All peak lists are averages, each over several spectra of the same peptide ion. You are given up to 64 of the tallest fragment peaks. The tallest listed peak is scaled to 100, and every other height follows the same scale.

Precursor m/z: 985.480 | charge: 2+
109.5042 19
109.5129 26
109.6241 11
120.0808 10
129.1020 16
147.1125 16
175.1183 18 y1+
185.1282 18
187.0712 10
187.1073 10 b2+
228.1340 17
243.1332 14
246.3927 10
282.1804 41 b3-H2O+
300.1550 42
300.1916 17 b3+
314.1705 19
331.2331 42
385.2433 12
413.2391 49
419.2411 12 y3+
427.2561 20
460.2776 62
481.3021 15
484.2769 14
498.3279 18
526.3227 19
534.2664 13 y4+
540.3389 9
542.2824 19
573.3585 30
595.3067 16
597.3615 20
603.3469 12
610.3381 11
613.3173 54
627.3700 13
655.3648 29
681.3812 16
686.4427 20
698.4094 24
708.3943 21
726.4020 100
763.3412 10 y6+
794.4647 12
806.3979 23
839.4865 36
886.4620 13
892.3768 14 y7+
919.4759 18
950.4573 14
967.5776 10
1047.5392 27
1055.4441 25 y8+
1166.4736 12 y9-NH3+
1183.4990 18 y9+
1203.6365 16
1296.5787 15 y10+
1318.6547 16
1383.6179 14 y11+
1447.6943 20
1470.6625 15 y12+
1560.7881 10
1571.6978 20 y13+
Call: VSIVTSSLQYENDDLMR
Posterior probability: 99%
Alternatives: none close
Theoretical neutral mass: 1968.9463 Da
Explained intensity: 19%
Bonds covered: 13 of 16
Source protein: PFL-like enzyme TdcE (tdcE, P42632)
Protein positions: 395-411
Order not fixed by the main ion series: V1-S2, N12-D13, L15-M16

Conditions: The sample under study is from Escherichia coli. Ion dissociation was performed by HCD.